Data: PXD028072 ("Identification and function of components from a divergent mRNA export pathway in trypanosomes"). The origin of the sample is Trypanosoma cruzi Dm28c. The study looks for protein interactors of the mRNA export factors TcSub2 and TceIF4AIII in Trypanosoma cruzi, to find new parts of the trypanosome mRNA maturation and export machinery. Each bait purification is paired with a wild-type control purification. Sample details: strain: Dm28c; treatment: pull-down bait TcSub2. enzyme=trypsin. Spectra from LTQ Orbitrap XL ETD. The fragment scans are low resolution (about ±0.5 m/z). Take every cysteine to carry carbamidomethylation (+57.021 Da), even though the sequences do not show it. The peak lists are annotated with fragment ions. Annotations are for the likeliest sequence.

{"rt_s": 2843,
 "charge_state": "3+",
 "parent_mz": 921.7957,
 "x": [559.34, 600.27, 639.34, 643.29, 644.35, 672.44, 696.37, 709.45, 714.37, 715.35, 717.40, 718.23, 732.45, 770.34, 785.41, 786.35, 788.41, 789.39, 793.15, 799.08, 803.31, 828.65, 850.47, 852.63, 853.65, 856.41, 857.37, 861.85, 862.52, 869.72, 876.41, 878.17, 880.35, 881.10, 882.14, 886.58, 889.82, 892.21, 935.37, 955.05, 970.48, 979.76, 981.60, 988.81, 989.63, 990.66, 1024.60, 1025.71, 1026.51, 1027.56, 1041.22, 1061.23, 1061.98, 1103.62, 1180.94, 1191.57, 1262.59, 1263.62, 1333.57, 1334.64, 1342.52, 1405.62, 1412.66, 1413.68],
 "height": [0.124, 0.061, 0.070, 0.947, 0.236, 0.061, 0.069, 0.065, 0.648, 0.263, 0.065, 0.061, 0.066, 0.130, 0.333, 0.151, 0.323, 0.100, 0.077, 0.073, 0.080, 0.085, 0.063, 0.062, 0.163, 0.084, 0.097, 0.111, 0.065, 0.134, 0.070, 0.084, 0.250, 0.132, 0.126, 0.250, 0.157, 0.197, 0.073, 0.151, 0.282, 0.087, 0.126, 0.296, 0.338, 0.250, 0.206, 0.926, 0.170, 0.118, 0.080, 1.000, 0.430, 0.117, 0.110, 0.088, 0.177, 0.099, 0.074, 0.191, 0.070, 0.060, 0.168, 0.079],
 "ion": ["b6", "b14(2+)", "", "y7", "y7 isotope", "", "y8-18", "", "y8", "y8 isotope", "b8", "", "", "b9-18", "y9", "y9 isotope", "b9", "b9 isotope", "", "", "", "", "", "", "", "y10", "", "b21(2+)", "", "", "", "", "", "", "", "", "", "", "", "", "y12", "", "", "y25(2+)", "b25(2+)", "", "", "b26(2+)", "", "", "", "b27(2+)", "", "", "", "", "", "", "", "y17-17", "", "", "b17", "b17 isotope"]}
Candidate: MSAVAVSAAPAAGDAAAPAAAAGGAAAPAAADAK (confidence 90%)
Modifications: none
Formula: C116H191N35O41S
Theoretical neutral mass: 2762.3657 Da
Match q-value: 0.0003
Protein: Large ribosomal subunit protein P2-B (P26795)
Location: 63-96
Species: Trypanosoma cruzi